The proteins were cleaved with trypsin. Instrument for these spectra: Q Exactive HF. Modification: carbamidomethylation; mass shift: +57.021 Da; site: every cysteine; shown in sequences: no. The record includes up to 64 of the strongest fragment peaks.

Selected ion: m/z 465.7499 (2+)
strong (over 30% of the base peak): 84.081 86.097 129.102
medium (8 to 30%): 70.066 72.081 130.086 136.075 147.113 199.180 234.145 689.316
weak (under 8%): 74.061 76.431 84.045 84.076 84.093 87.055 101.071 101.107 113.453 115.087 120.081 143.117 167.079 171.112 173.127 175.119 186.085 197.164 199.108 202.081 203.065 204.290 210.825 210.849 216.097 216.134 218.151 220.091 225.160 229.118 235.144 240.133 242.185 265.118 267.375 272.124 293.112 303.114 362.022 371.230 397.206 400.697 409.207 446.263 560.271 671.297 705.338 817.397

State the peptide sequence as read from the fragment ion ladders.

The neutral mass is 929.485 Da for the 2+ precursor at m/z 465.7499.

Beginning at water plus a proton (19.018), read the y ions from the C-terminus:
y1 147.113: +128.095 = K
y2 234.145: +87.032 = S
y3 397.206: +163.061 = Y
y4 560.271: +163.065 = Y
y5 689.316: +129.045 = E
From the end of the y ladder to the whole peptide (MH+): 241.18 = perhaps K + L/I (order unknown)

With a proton (1.007) as the starting point, the b ladder from the N-terminus reads:
b2 242.185: +241.178 = perhaps K + L/I (order unknown)
b3 371.230: +129.045 = E

So far the sequence reads (241.178 Da)EYYSK, with masses in place of the unread parts.

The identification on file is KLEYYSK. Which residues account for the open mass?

241.178 Da is KL, whose residues add up to 241.179.
Calculated mass 929.486 Da; observed 929.485 Da.

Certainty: 0.98
Annotation:
immonium E-18: 84.045
immonium K-17: 84.081
immonium L/I: 86.097
a1: 101.107
y1-18: 129.102
y1-17: 130.086
immonium Y: 136.075
y1: 147.113
y2-18: 216.134
b2-17: 225.160
y2: 234.145
b2: 242.185
y4-17^2+: 272.124
b3: 371.230
y3: 397.206
y4: 560.271
y5-18: 671.297
y5: 689.316